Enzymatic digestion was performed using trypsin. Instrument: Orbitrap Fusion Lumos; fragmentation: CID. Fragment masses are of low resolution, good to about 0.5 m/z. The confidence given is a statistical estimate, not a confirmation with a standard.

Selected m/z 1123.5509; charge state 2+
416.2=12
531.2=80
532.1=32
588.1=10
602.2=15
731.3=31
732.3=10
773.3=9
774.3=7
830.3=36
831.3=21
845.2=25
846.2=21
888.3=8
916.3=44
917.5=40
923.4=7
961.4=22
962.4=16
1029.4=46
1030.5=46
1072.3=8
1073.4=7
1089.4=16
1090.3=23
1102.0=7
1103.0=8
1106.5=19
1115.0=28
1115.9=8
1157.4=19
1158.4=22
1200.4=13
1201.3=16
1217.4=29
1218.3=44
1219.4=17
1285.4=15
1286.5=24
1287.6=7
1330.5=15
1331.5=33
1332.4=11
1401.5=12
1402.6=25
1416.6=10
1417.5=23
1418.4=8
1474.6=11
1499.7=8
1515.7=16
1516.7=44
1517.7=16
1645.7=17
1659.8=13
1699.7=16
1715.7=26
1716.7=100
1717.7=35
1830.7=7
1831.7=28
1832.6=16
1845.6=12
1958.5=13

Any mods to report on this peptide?
Yes - a TMT 6/10/11-plex tag on the N-terminus.

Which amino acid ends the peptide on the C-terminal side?
R, that is, arginine.

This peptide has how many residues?
Peptide length = 18 residues.

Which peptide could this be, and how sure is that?
(tmt)-WDAENAIQQMGGQWLGGR
Probability: 0.99

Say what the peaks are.
416.2 [b1+]; 531.2 [b2+]; 532.1 [b2+ 13C]; 588.1 [y5+]; 602.2 [b3+]; 731.3 [b4+]; 732.3 [b4+ 13C]; 773.3 [y7+]; 830.3 [y8+]; 831.3 [y8+ 13C]; 845.2 [b5+]; 888.3 [a6+]; 916.3 [b6+]; 961.4 [y9+]; 962.4 [y9+ 13C]; 1029.4 [b7+]; 1072.3 [y10-NH3+]; 1073.4 [y10-NH3+ 13C]; 1089.4 [y10+]; 1157.4 [b8+]; 1200.4 [y11-NH3+]; 1217.4 [y11+]; 1330.5 [y12+]; 1401.5 [y13+]; 1416.6 [b10+]; 1515.7 [y14+]; 1715.7 [y16+]; 1830.7 [y17+]

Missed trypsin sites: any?
No missed cleavages.

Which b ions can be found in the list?
b1, b2, b3, b4, b5, b6, b7, b8 and b10.

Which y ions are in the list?
y5, y7, y8, y9, y10, y11, y12, y13, y14, y16 and y17.

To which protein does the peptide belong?
Cytotoxic granule associated RNA binding protein TIA1 (TIA1, P31483), residues 158 to 175.